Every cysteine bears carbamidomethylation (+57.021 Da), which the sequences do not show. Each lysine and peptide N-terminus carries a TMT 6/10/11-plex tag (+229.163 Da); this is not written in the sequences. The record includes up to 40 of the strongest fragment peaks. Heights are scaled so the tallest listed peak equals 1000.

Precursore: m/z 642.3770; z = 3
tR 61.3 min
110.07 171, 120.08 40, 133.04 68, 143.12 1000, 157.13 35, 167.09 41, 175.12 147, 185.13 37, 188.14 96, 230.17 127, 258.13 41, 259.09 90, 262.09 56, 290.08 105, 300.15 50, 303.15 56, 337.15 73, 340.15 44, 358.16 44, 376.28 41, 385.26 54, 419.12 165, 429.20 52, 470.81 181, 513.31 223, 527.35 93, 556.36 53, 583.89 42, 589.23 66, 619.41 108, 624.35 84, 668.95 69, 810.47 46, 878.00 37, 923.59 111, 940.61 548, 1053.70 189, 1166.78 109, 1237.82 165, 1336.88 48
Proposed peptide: TVQQTGTLLYASGK
Estimated confidence: 0.60
Other candidates: ERLQEQIREHK as its M+1 isotope, probability 0.10
Precursor neutral mass: 1924.109 Da
Fragment matches for the leading candidate: 376.28: y1, 230.17: whole tag

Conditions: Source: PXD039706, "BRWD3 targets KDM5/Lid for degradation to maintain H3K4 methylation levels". Sample: Drosophila melanogaster. The sample: material: embryos; time: 18-24 h after egg laying; extract: anti-HA immunoprecipitation; mixed conditions: BRWD3-HA IP and Oregon-R control IP, 3 replicates each. The proteins were cleaved with trypsin. MS2 spectra: HCD, acquired on Orbitrap Fusion.